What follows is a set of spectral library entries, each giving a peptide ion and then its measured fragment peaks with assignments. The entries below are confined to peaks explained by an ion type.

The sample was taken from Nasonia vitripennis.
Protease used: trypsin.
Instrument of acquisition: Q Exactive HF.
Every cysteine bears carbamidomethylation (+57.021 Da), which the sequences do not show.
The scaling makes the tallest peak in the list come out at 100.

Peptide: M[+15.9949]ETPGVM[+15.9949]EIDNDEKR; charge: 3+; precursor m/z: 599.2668
* 175.119 : 78 = y_1
* 213.087 : 25 = b_2-CH4SO
* 249.091 : 28 = a_2
* 259.075 : 34 = b_2-H2O
* 277.085 : 71 = b_2
* 303.211 : 27 = y_2
* 373.171 : 33 = internal DEK
* 378.132 : 21 = b_3
* 583.254 : 25 = y_9++
* 661.318 : 56 = y_5
* 677.832 : 46 = y_12-CH4SO++
* 709.832 : 100 = y_12++
* 760.357 : 35 = y_13++
* 776.355 : 75 = y_6
* 889.439 : 26 = y_7
* 1018.473 : 34 = y_8
Certainty: confident

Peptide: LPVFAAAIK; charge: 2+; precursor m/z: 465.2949
* 70.066 : 41 = Imm-P
* 72.081 : 20 = Imm-V
* 84.081 : 11 = Imm-K-NH3
* 86.097 : 100 = Imm-L/I
* 120.081 : 33 = Imm-F
* 129.102 : 22 = y_1-H2O
* 130.086 : 7 = y_1-NH3
* 147.113 : 17 = y_1
* 169.133 : 36 = internal PV-CO
* 183.150 : 14 = a_2
* 197.128 : 22 = internal PV
* 211.144 : 15 = b_2
* 214.119 : 2 = internal AAA
* 260.198 : 6 = y_2
* 310.213 : 3 = b_3
* 327.203 : 2 = internal AAAI
* 331.234 : 3 = y_3
* 344.197 : 4 = internal PVF
* 361.187 : 6 = internal FAAA
* 402.269 : 4 = y_4
* 408.752 : 51 = y_8++
* 415.232 : 1 = internal PVFA
* 473.308 : 9 = y_5
* 486.268 : 4 = internal PVFAA
* 557.308 : 8 = internal PVFAAA
* 620.376 : 43 = y_6
* 719.443 : 20 = y_7
* 816.491 : 4 = y_8
Certainty: confident

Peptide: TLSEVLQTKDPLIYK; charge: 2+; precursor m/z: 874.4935
* 129.102 : 75 = y_1-H2O
* 130.086 : 22 = y_1-NH3
* 136.076 : 33 = Imm-Y
* 147.113 : 45 = y_1
* 183.149 : 11 = internal PL-CO
* 185.165 : 12 = internal VL-CO
* 187.144 : 42 = a_2
* 201.124 : 14 = internal LS
* 211.145 : 13 = internal PL
* 213.160 : 13 = internal VL
* 215.139 : 29 = b_2
* 217.082 : 15 = internal SE
* 242.150 : 13 = internal LQ
* 310.176 : 65 = y_2
* 316.152 : 19 = internal SEV
* 413.204 : 16 = b_4-H2O
* 423.262 : 15 = y_3
* 431.214 : 21 = b_4
* 502.285 : 10 = a_5
* 512.273 : 19 = b_5-H2O
* 530.285 : 23 = b_5
* 633.396 : 100 = y_5
* 643.365 : 12 = b_6
* 767.438 : 20 = y_13++
* 977.570 : 24 = y_8
* 1105.628 : 27 = y_9
* 1115.596 : 56 = b_10
* 1218.712 : 34 = y_10
* 1325.728 : 23 = b_12
* 1438.822 : 17 = b_13
* 1533.858 : 10 = y_13
Certainty: confident